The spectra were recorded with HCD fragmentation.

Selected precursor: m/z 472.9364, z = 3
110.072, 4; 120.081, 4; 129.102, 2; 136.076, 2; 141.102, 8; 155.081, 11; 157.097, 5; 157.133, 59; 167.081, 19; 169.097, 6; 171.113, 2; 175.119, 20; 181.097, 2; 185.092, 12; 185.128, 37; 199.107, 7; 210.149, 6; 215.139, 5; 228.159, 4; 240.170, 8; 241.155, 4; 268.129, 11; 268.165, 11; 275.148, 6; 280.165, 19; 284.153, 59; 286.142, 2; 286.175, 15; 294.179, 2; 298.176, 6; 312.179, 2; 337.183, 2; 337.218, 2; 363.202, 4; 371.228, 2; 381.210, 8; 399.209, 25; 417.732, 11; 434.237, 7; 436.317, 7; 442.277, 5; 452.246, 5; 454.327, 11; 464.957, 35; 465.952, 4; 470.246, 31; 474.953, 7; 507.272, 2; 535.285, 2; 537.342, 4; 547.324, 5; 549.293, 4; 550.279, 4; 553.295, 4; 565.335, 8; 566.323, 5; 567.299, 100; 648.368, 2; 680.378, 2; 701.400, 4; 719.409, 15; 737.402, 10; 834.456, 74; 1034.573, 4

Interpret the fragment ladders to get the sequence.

The precursor sits at m/z 472.9364 with charge 3+, so the neutral mass is 1415.787 Da.

The y-ion series, read from the C-terminus, with a start of 19.018 (water plus a proton):
y1 175.119: +156.101 = R
y2 312.179: +137.060 = H
y3 399.209: +87.030 = S
y4 470.246: +71.037 = A
y5 567.299: +97.053 = P
y6 680.378: +113.079 = L/I
y7 737.402: +57.024 = G
y8 834.456: +97.054 = P
y10 1034.573: +200.117 = a gap that fits L/I + S, or T + V (order open)
How far from the last y ion to MH+? 382.22 = an unassigned stretch

b ions, from the N-terminus, starting at a proton (1.007):
b2 185.128: +184.121 = a gap that fits A + L/I (order open)
b3 286.175: +101.047 = T

b 286.175 plus y 1034.573 differs from the neutral mass plus two protons by 97.05 = P

Combined: <gap 184.121>TP<gap 200.117>PGLPASHR. These steps give only the mass of each gap. Read L as L or I.

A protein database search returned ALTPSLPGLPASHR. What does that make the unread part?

184.121: AL, 184.121 by calculation
200.117: SL, 200.116 by calculation
Calculated mass 1415.788 Da; observed 1415.787 Da.

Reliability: secure
Marked peaks:
| m/z | ion |
|---|---|
| 110.072 | imm H |
| 141.102 | PA-CO internal |
| 155.081 | PG internal |
| 157.097 | PS-CO internal |
| 157.133 | a2 |
| 167.081 | PS-H2O internal |
| 169.097 | PA internal |
| 171.113 | GL internal |
| 175.119 | y1 |
| 181.097 | TP-H2O internal |
| 185.092 | PS internal |
| 185.128 | b2 |
| 199.107 | TP internal |
| 215.139 | LT internal |
| 268.165 | b3-H2O |
| 275.148 | y5-H2O²⁺ |
| 280.165 | PSL-H2O internal |
| 284.153 | y5²⁺ |
| 286.175 | b3 |
| 298.176 | PSL internal |
| 312.179 | y2 |
| 399.209 | y3 |
| 417.732 | y8²⁺ |
| 452.246 | b5-H2O |
| 470.246 | y4 |
| 549.293 | y5-H2O |
| 565.335 | b6-H2O |
| 567.299 | y5 |
| 680.378 | y6 |
| 719.409 | b8-H2O |
| 737.402 | y7 |
| 834.456 | y8 |
| 1034.573 | y10 |